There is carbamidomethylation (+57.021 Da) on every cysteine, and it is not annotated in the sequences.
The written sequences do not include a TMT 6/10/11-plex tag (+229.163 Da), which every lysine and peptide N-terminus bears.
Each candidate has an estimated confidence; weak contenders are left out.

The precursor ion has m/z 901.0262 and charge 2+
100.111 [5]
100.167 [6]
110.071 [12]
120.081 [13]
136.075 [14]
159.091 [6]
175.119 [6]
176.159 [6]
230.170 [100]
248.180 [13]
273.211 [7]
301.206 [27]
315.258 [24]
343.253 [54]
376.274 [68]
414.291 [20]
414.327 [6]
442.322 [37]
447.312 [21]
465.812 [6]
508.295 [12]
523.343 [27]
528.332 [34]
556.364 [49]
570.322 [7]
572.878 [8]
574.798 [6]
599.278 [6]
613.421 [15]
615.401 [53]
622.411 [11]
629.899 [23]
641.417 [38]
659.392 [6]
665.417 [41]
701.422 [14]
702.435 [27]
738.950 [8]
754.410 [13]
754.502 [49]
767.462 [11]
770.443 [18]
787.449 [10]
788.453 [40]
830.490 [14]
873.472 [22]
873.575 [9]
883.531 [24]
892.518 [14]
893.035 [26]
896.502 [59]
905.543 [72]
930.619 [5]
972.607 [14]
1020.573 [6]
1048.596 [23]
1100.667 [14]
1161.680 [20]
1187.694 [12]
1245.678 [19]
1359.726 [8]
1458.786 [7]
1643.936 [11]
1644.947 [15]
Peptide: IVNPQDPWVFK - 0.99
Modifications: only the fixed ones
Monoisotopic mass: 1800.0340 Da
Precursor error: +2.1 ppm
Matched intensity: 41%
Bond coverage: 8 of 10
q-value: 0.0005
Neutral mass: 1800.038 Da
Fragment annotation:
100.111 [5] "?"
100.167 [6] "?"
110.071 [12] "?"
120.081 [13] "Imm-F"
136.075 [14] "?"
159.091 [6] "Imm-W"
175.119 [6] "?"
176.159 [6] "?"
230.170 [100] "tag ion"
248.180 [13] "?"
273.211 [7] "?"
301.206 [27] "?"
315.258 [24] "a(1)"
343.253 [54] "b(1)"
376.274 [68] "y(1)"
414.291 [20] "?"
414.327 [6] "a(2)"
442.322 [37] "b(2)"
447.312 [21] "?"
465.812 [6] "?"
508.295 [12] "?"
523.343 [27] "y(2)"
528.332 [34] "?"
556.364 [49] "b(3)"
570.322 [7] "?"
572.878 [8] "?"
574.798 [6] "?"
599.278 [6] "?"
613.421 [15] "?"
615.401 [53] "?"
622.411 [11] "y(3)"
629.899 [23] "?"
641.417 [38] "?"
659.392 [6] "?"
665.417 [41] "?"
701.422 [14] "?"
702.435 [27] "?"
738.950 [8] "?"
754.410 [13] "?"
754.502 [49] "?"
767.462 [11] "?"
770.443 [18] "?"
787.449 [10] "?"
788.453 [40] "?"
830.490 [14] "?"
873.472 [22] "?"
873.575 [9] "?"
883.531 [24] "?"
892.518 [14] "?"
893.035 [26] "?"
896.502 [59] "b(6)"
905.543 [72] "y(5)"
930.619 [5] "?"
972.607 [14] "?"
1020.573 [6] "y(6)"
1048.596 [23] "?"
1100.667 [14] "?"
1161.680 [20] "?"
1187.694 [12] "?"
1245.678 [19] "y(8)"
1359.726 [8] "y(9)"
1458.786 [7] "y(10)"
1643.936 [11] "?"
1644.947 [15] "?"
Probably co-isolated: ALNILFAQSPAAK, 2+, precursor 901.55. Ions: 414.291 b(2), 447.312 y(2), 528.332 b(3), 615.401 y(4), 641.417 b(4), 702.435 y(5), 754.502 b(5), 830.490 y(6), 972.607 b(7), 1048.596 y(8), 1100.667 b(8), 1161.680 y(9), 1187.694 b(9)

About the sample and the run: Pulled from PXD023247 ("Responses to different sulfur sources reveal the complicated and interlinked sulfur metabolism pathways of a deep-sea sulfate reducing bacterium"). Origin (species): Oceanidesulfovibrio marinus. Conditions of this sample: run type: fraction series; strain: CS1; material: cells. Digested with trypsin. Data were collected with HCD fragmentation on Q Exactive Plus.